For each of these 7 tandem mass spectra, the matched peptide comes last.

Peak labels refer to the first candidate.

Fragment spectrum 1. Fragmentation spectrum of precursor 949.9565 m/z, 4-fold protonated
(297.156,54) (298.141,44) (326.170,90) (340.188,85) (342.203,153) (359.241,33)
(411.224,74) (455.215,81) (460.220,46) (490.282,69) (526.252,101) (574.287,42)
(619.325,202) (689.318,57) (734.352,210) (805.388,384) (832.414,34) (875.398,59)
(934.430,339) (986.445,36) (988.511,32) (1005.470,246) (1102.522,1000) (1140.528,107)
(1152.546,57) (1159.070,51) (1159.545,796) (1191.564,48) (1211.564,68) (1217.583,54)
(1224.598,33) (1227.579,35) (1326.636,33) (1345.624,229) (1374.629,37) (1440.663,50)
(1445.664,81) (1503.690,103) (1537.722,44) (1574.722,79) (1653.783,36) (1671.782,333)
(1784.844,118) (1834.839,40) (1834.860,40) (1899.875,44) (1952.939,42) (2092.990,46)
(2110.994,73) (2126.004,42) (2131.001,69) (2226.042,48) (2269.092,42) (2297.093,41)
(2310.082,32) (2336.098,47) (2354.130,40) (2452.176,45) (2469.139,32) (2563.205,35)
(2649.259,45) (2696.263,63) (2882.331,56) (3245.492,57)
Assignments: int. PAQ = 297.156 | int. PAE = 298.141 | int. LDP = 326.170 | int. PIE = 340.188 | b3 = 342.203 | y3 = 359.241 | int. PIEA = 411.224 | int. DPIE = 455.215 | int. PAQY = 460.220 | y4 = 490.282 | int. PIEAY = 574.287 | y5 = 619.325 | y6 = 734.352 | y7 = 805.388 | y8 = 934.430 | y9 = 1005.470 | y10 = 1102.522 | y31^3+ = 1152.546 | y11 = 1159.545 | b11-H2O = 1326.636 | y12 = 1345.624 | y14 = 1503.690 | y15 = 1574.722 | y16-H2O = 1653.783 | y16 = 1671.782 | y17 = 1834.839 | y20 = 2131.001 | b22 = 2452.176 | y24-H2O = 2563.205 | y25 = 2696.263 | y26 = 2882.331 | y29 = 3245.492
Likeliest peptide: ILDPIEAYWDQHGKPAQYPAGTWGPAEADEMLAR [99%]

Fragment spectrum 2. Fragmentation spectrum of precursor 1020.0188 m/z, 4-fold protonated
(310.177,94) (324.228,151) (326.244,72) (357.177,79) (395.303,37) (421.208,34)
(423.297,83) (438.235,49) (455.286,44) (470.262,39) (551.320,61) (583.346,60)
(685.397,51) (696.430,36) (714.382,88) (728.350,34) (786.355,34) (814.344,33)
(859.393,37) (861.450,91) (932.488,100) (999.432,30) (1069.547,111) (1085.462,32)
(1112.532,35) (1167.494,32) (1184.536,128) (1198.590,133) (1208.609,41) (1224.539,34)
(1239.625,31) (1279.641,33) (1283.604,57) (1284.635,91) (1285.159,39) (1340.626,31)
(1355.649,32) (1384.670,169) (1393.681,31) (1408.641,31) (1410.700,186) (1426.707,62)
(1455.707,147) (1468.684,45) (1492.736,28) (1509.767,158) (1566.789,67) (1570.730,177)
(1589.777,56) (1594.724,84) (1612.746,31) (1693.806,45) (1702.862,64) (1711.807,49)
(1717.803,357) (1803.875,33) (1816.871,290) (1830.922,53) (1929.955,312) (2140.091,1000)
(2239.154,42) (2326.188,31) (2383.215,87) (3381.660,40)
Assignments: y2 = 310.177 | int. PIL = 324.228 | b3 = 326.244 | int. VEQ = 357.177 | y3-NH3 = 421.208 | int. VPIL = 423.297 | y3 = 438.235 | b4 = 455.286 | int. IVEQ = 470.262 | y4 = 551.320 | b5 = 583.346 | int. PILVFD = 685.397 | b6 = 696.430 | y5 = 714.382 | y11^2+ = 728.350 | y6 = 861.450 | y7 = 932.488 | y8 = 1069.547 | y9 = 1198.590 | b11-NH3 = 1279.641 | y10 = 1384.670 | b12-NH3 = 1393.681 | b12 = 1410.700 | y11 = 1455.707 | b13-NH3 = 1492.736 | b13 = 1509.767 | b14 = 1566.789 | y12 = 1570.730 | y13 = 1717.803 | y14 = 1816.871 | y15 = 1929.955 | y17 = 2140.091 | y18 = 2239.154 | y19 = 2326.188 | y20 = 2383.215 | y29 = 3381.660
Likeliest peptide: LIVEQIYDHQGNVGQGSVPILVFDAWEHAFYLQYK [99%]

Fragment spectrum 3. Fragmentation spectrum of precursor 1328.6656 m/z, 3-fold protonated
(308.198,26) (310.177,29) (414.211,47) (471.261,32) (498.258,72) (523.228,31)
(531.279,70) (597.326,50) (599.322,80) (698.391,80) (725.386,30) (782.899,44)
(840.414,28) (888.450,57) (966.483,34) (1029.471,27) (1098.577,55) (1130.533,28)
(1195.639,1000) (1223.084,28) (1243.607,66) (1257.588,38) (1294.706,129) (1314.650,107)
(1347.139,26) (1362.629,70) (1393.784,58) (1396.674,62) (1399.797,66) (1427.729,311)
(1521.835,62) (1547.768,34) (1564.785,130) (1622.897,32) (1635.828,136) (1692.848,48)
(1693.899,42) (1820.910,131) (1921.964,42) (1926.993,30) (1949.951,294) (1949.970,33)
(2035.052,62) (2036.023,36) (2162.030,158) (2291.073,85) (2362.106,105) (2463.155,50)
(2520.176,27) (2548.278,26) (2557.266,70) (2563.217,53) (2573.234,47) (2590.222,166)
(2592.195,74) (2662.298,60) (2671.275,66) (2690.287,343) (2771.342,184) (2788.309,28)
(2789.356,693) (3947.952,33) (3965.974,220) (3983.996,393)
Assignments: int. PPI = 308.198 | y2 = 310.177 | b3 = 414.211 | int. PPIY = 471.261 | y4 = 498.258 | y5 = 597.326 | int. PPIYQ = 599.322 | int. PPIYQV = 698.391 | y6 = 725.386 | b13^2+ = 782.899 | y7 = 888.450 | b17-H2O^2+ = 966.483 | b8 = 1029.471 | y9 = 1098.577 | b9 = 1130.533 | y10 = 1195.639 | b22-H2O^2+ = 1223.084 | b10 = 1243.607 | y11 = 1294.706 | b11 = 1314.650 | y12 = 1393.784 | b12 = 1427.729 | y14 = 1521.835 | b13-NH3 = 1547.768 | b13 = 1564.785 | y15 = 1622.897 | b14 = 1635.828 | b15 = 1692.848 | b16 = 1820.910 | a17 = 1921.964 | b17 = 1949.951 | y19 = 2035.052 | y19 isotope = 2036.023 | b19 = 2162.030 | b20 = 2291.073 | b21 = 2362.106 | b22 = 2463.155 | b23 = 2520.176 | y24 = 2557.266 | a25 = 2662.298 | b25 = 2690.287 | b26-H2O = 2771.342 | b26 = 2789.356 | parent = 3983.996
Likeliest peptide: EQRPQNFETLAIHAGQEPDEATGAVVPPIYQVSTYK [99%]

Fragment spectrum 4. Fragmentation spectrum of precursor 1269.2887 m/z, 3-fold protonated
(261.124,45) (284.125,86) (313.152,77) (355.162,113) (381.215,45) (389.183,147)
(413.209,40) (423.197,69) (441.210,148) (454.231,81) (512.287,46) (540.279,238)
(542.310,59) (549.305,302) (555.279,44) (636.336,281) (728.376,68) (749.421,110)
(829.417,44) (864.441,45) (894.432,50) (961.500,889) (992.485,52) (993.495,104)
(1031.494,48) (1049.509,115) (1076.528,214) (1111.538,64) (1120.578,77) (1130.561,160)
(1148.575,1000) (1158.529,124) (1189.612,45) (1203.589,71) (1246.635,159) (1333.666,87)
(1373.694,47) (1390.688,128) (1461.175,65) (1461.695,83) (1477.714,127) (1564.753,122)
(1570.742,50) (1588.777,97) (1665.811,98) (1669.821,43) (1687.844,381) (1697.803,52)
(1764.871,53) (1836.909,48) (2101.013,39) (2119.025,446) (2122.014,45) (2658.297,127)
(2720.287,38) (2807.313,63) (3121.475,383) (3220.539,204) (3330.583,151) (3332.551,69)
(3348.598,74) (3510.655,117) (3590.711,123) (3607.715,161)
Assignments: int. PAD = 284.125 | int. PQS = 313.152 | int. PADA = 355.162 | y3 = 381.215 | int. PDIS = 413.209 | int. PQSQ = 441.210 | int. PADAV = 454.231 | int. PQSQV = 540.279 | b4 = 542.310 | y5 = 549.305 | int. PADAVT = 555.279 | y6 = 636.336 | b6 = 728.376 | y7 = 749.421 | b7 = 829.417 | y8 = 864.441 | y9 = 961.500 | b8 = 992.485 | b9-H2O = 1031.494 | b9 = 1049.509 | y10 = 1076.528 | a10 = 1120.578 | b10-H2O = 1130.561 | b10 = 1148.575 | y11 = 1189.612 | y12 = 1246.635 | y13 = 1333.666 | b12 = 1373.694 | y14 = 1390.688 | y15 = 1477.714 | y16 = 1564.753 | b14 = 1588.777 | y17 = 1665.811 | b15 = 1687.844 | y18 = 1764.871 | y22-H2O = 2101.013 | y22 = 2119.025 | y27 = 2658.297
Likeliest peptide: KQWVADTYGVPQSQVPADAVTSSGSGLDPDISPAYAK [99%]

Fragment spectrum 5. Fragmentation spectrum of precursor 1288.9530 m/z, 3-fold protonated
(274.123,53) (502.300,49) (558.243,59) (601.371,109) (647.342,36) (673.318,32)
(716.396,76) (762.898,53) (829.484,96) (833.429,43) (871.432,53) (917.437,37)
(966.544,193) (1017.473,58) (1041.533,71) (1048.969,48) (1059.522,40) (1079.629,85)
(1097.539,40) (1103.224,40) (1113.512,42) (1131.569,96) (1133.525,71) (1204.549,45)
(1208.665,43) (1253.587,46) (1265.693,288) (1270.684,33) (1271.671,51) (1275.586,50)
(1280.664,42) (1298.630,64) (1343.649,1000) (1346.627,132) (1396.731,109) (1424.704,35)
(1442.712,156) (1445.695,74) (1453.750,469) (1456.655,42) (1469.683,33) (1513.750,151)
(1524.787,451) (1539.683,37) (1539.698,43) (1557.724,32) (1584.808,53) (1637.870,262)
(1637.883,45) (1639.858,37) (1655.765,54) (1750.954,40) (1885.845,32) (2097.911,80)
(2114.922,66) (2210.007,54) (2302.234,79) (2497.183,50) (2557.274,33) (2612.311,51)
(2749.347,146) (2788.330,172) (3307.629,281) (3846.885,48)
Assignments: y4 = 502.300 | b5 = 558.243 | y5 = 601.371 | y6 = 716.396 | y14^2+ = 762.898 | y7 = 829.484 | y8 = 966.544 | b9 = 1017.473 | b19-H2O^2+ = 1048.969 | y9 = 1079.629 | y10 = 1208.665 | b11 = 1253.587 | y11 = 1265.693 | y12 = 1396.731 | y26^2+ = 1424.704 | y13 = 1453.750 | b13 = 1469.683 | y14 = 1524.787 | y15 = 1637.870 | y16 = 1750.954 | b17 = 1885.845 | b19-NH3 = 2097.911 | b19 = 2114.922 | b20-H2O = 2210.007 | y24 = 2612.311 | y25 = 2749.347 | y30 = 3307.629
Likeliest peptide: LAEEDPSFQVHTDEETGQTIIAGMGELHLDVLVDR [99%]

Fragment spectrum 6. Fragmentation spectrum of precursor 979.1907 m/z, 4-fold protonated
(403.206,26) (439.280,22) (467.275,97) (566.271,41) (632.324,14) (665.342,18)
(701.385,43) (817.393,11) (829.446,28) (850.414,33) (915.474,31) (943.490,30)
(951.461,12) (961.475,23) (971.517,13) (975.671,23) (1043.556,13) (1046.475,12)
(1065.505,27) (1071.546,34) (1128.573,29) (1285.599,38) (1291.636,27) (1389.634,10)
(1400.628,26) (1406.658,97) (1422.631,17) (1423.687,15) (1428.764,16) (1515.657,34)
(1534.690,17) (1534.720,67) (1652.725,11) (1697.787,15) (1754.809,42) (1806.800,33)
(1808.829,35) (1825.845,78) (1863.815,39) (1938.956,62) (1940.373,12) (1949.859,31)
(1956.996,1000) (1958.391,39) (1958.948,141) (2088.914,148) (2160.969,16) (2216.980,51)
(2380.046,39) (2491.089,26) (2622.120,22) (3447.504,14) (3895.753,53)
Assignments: y5 = 403.206 | a5 = 439.280 | b5 = 467.275 | y6 = 566.271 | y7 = 665.342 | b7 = 701.385 | b8 = 829.446 | y9 = 850.414 | b9 = 943.490 | y10 = 951.461 | a10 = 1043.556 | y11 = 1065.505 | b10 = 1071.546 | b11 = 1128.573 | y13 = 1285.599 | b12 = 1291.636 | b13-NH3 = 1389.634 | y14 = 1400.628 | b13 = 1406.658 | y15 = 1515.657 | b14 = 1534.720 | y16 = 1652.725 | b15 = 1697.787 | b16 = 1754.809 | y18 = 1806.800 | b17-NH3 = 1808.829 | b17 = 1825.845 | y19 = 1863.815 | y21 = 2088.914 | y23 = 2216.980 | y24 = 2380.046 | y25-NH3 = 2491.089 | y33 = 3447.504
Likeliest peptide: RGPGVPHQNQGYDQYGAPQGPGHDDGYNTGQVYGGGGR [99%]

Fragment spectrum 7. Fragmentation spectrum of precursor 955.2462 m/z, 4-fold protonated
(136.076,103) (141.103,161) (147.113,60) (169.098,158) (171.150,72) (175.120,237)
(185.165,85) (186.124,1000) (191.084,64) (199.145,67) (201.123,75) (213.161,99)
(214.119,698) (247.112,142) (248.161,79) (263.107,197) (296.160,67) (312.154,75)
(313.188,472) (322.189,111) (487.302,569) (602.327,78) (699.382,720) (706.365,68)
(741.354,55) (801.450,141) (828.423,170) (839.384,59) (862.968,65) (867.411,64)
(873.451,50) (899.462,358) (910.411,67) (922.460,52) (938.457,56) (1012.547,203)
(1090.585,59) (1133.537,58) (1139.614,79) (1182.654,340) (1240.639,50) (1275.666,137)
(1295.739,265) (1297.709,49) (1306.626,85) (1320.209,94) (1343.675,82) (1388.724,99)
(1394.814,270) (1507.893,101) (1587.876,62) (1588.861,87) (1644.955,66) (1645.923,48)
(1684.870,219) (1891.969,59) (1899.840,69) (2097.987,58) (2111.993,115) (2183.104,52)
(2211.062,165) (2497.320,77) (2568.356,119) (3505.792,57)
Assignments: int. VV-CO = 171.150 | y1 = 175.120 | int. LV-CO = 185.165 | a2 = 186.124 | int. VV = 199.145 | int. VT = 201.123 | int. LV = 213.161 | b2 = 214.119 | b3-NH3 = 296.160 | b3 = 313.188 | y5 = 487.302 | y6 = 602.327 | y7 = 699.382 | y8 = 828.423 | y9 = 899.462 | y10 = 1012.547 | y22-H2O^2+ = 1139.614 | y12 = 1182.654 | y13 = 1295.739 | y26^2+ = 1320.209 | y27^2+ = 1388.724 | y14 = 1394.814 | y15 = 1507.893 | y16 = 1644.955 | y24 = 2497.320 | y25 = 2568.356 | y34 = 3505.792
Likeliest peptide: NVVVTSQNEAHAASNDQIGTHHLVLGLLAEPDGLAAR [99%]

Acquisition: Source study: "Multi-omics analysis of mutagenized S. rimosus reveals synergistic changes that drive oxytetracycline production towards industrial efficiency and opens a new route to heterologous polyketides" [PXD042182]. The sample derives from Streptomyces rimosus subsp. rimosus. The proteins had been digested by trypsin. Tandem mass spectra were obtained on Q Exactive HF. The peak lists were processed by MaxQuant, which moves fragments of known charge to their 1+ m/z.